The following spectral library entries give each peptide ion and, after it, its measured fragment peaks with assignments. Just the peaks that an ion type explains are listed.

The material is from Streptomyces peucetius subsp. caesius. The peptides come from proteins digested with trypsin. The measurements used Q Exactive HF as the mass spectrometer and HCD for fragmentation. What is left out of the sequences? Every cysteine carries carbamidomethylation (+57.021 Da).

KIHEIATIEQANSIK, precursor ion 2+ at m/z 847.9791
129.102 45.8% = y(1)-H2O
130.087 16.0% = y(1)-NH3
147.113 27.3% = y(1)
202.083 7.8% = internal NS
224.176 16.4% = b(2)-H2O
239.114 17.4% = internal HE-CO
242.186 11.9% = b(2)
249.099 21.4% = internal HE-H2O
251.150 28.0% = internal IH
258.109 9.2% = internal EQ
260.198 15.0% = y(2)
267.109 95.3% = internal HE
347.230 21.6% = y(3)
351.250 9.4% = a(3)
361.236 31.0% = b(3)-H2O
362.181 25.6% = internal IHE-H2O
379.247 33.8% = b(3)
380.194 57.3% = internal IHE
451.231 20.1% = internal HEIA
461.273 24.3% = y(4)
480.296 8.1% = a(4)
490.282 7.6% = b(4)-H2O
508.290 29.7% = b(4)
532.310 22.6% = y(5)
582.330 7.7% = b(10)++
593.378 18.3% = a(5)
603.364 7.6% = b(5)-H2O
604.353 7.9% = b(5)-NH3
621.375 34.9% = b(5)
660.369 20.0% = y(6)
692.413 16.8% = b(6)
709.377 12.4% = b(13)-H2O++
718.382 14.1% = b(13)++
718.884 14.4% = y(13)-NH3++
727.388 66.2% = y(13)++
789.412 43.8% = y(7)
793.465 13.5% = b(7)
838.976 10.7% = parent-H2O++
839.464 15.2% = parent-NH3++
888.541 8.8% = b(8)-H2O
902.492 25.9% = y(8)
1003.543 49.8% = y(9)
1035.581 14.3% = b(9)
1056.573 7.9% = y(10)-H2O
1057.565 11.1% = y(10)-NH3
1074.582 100.0% = y(10)
1163.657 8.9% = b(10)
1170.653 7.6% = y(11)-NH3
1187.665 82.0% = y(11)
1298.710 8.1% = y(12)-H2O
1299.690 10.4% = y(12)-NH3
1316.711 52.2% = y(12)
1453.765 15.9% = y(13)
Chance of being right: 99%

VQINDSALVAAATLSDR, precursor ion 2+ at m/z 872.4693
158.093 5.2% = y(1)-NH3
175.119 42.9% = y(1)
200.140 4.6% = a(2)
211.108 23.7% = b(2)-NH3
214.155 4.5% = internal QI-CO
228.134 100.0% = b(2)
242.149 9.9% = internal QI
341.218 9.1% = b(3)
343.163 6.8% = internal IND
377.178 10.1% = y(3)
490.263 6.0% = y(4)
535.310 4.5% = y(11)-H2O++
570.285 5.3% = b(5)
591.310 13.0% = y(5)
662.349 16.7% = y(6)
733.386 24.9% = y(7)
804.421 64.9% = y(8)
903.491 49.6% = y(9)
1016.578 36.5% = y(10)
1087.614 20.5% = y(11)
1174.643 30.8% = y(12)
1289.663 18.2% = y(13)
1403.715 37.8% = y(14)
1516.803 27.1% = y(15)
Chance of being right: 99%

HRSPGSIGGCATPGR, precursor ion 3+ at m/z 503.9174
110.071 14.9% = imm. H
133.043 26.9% = imm. C(cam)
143.118 6.1% = internal IG-CO
158.093 6.1% = y(1)-NH3
165.100 12.4% = y(3)++
171.113 9.1% = internal IG
175.119 21.1% = y(1)
232.141 8.7% = y(2)
268.139 10.8% = b(5)++
275.080 17.4% = internal GGC
276.157 6.6% = b(2)-H2O
277.140 8.8% = b(2)-NH3
294.167 19.0% = b(2)
302.651 24.3% = b(6)-H2O++
311.657 48.5% = b(6)++
312.164 35.1% = y(3)-NH3
329.193 61.1% = y(3)
331.157 5.5% = y(6)++
359.197 7.1% = b(7)-H2O++
368.201 8.1% = b(7)++
381.199 9.2% = b(3)
396.710 20.2% = b(8)++
430.242 49.4% = y(4)
483.267 16.4% = y(5)-H2O
501.278 57.8% = y(5)
535.275 9.2% = b(5)
594.310 12.5% = a(6)
604.296 65.0% = b(6)-H2O
622.307 49.8% = b(6)
661.308 24.7% = y(6)
707.395 31.8% = a(7)
718.332 36.2% = y(7)
735.392 18.6% = b(7)
775.352 100.0% = y(8)
849.433 13.5% = b(9)
Chance of being right: 99%

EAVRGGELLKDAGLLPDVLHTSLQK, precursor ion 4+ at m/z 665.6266
187.072 17.1% = internal GE
213.086 33.4% = internal PD
242.150 16.7% = internal LQ
244.093 36.1% = internal GGE
257.160 11.4% = y(2)-H2O
258.145 16.4% = y(2)-NH3
282.146 9.1% = b(3)-H2O
312.156 30.5% = internal PDV
329.182 24.5% = internal SLQ
357.179 28.9% = internal GGEL
456.257 12.4% = b(4)
475.288 23.3% = y(4)
562.300 10.4% = internal PDVLH
569.319 36.2% = y(10)++
575.819 13.1% = b(11)-H2O++
576.333 47.6% = y(5)
584.819 23.9% = b(11)++
585.318 29.2% = b(11)++ iso1
620.338 9.8% = b(12)++
663.351 11.6% = internal PDVLHT
695.388 16.6% = b(20)+++
699.345 55.0% = b(7)
705.392 16.6% = b(14)++
713.397 49.4% = y(6)
794.425 10.4% = b(8)-H2O
812.430 50.0% = b(8)
826.474 31.8% = y(7)
867.979 13.0% = b(17)++
868.477 16.4% = b(17)++ iso1
897.514 47.2% = a(9)
907.505 10.8% = b(9)-H2O
925.514 100.0% = b(9)
1040.568 9.9% = y(9)
1053.617 13.9% = b(10)
1119.627 10.8% = y(10)-H2O
1120.585 9.5% = y(10)-NH3
1137.628 68.5% = y(10)
1168.639 8.6% = b(11)
Chance of being right: 99%